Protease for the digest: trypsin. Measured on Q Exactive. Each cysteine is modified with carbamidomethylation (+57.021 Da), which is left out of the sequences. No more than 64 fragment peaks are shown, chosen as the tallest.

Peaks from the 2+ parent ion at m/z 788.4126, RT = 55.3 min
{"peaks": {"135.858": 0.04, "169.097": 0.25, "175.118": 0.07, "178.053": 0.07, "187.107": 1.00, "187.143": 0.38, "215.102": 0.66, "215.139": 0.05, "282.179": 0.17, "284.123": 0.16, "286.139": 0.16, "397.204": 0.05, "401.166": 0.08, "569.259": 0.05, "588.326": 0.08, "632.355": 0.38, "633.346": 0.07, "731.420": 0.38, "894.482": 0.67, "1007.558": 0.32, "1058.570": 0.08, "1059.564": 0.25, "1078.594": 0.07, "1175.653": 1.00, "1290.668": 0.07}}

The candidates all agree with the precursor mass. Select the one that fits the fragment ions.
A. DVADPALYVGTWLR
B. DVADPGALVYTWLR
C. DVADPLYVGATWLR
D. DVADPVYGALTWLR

A, which is DVADPALYVGTWLR. Totals of matched b and y ions: 13 for A, 8 for B, 8 for C and 8 for D.

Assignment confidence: secure
Ion assignments:
187.11 a2
1175.65 y10
894.48 y7
215.10 b2
731.42 y6
632.36 y5
1007.56 y8
169.10 internal-PA
282.18 internal-PAL
286.14 b3
284.12 internal-ADP
588.33 y10++
401.17 b4
1290.67 y11
175.12 y1
1078.59 y9
569.26 b6
397.20 internal-DPAL